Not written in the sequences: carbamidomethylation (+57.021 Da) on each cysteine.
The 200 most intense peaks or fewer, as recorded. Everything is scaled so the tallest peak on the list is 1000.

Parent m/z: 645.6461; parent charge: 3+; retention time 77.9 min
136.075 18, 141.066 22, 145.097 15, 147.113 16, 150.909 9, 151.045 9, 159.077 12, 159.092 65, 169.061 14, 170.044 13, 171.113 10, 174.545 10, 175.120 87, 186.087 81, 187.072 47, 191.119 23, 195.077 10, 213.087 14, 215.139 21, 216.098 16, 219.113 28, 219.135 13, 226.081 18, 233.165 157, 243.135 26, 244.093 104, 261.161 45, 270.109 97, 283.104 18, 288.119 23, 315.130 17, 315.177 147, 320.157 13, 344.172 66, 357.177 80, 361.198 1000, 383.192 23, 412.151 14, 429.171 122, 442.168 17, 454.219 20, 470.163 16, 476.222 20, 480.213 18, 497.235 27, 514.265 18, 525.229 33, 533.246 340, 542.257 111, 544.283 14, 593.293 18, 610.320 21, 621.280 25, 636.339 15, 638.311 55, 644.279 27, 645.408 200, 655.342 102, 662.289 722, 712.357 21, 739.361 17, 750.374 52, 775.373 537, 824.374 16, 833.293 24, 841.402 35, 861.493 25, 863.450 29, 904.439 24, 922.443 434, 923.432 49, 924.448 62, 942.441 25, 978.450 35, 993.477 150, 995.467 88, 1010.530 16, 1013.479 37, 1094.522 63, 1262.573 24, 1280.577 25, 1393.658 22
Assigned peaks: 361.198 is y2 | 662.289 is y5 | 775.373 is y6 | 922.443 is y7 | 533.246 is y4 | 233.165 is FI-CO internal | 993.477 is y8 | 429.171 is b4 | 542.257 is b5 | 244.093 is NE internal | 655.342 is b6 | 270.109 is GET-H2O internal | 995.467 is b10-H2O | 175.120 is y1 | 186.087 is b2 | 357.177 is NEI internal | 344.172 is y2-NH3 | 159.092 is Imm-W | 1094.522 is y9 | 924.448 is b9-H2O | 638.311 is b6-NH3 | 187.072 is GE internal | 261.161 is FI internal | 1013.479 is b10 | 841.402 is b8 | 525.229 is b5-NH3 | 219.113 is AF internal | 497.235 is y8++ | 243.135 is EI internal | 1280.577 is y11 | 942.441 is b9 | 1262.573 is y11-H2O | 904.439 is y7-H2O | 288.119 is GET internal | 191.119 is AF-CO internal | 1393.658 is y12 | 215.139 is EI-CO internal | 712.357 is b7 | 476.222 is y3 | 226.081 is NE-H2O internal | 283.104 is b3-NH3 | 315.130 is ANE internal | 824.374 is b8-NH3 | 216.098 is NE-CO internal | 412.151 is b4-NH3 | 169.061 is b2-NH3 | 320.157 is TAF internal | 159.077 is GE-CO internal | 171.113 is LG internal
Top candidate: NANEILGETAFIEGDWR
Certainty: 99%
Monoisotopic mass: 1933.9170 Da
Cleavages seen: 14 of 16
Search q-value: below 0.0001
Species: Sordaria macrospora
Precursor neutral mass: 1933.916 Da
Order not fixed by the main ion series: N1-A2, N3-E4

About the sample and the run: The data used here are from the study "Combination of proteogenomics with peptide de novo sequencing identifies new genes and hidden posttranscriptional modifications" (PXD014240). The origin of the sample is Sordaria macrospora. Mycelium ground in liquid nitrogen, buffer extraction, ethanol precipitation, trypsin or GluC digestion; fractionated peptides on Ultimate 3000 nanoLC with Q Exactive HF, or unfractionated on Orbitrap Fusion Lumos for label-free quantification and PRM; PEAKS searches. Sample details: strain: R19027 (wild type); genotype: wild type; genome: PRJNA391581; material: mycelium; time: 7 days; medium: BMM liquid medium; method: trypsin digestion, pH 8. Protease used: trypsin.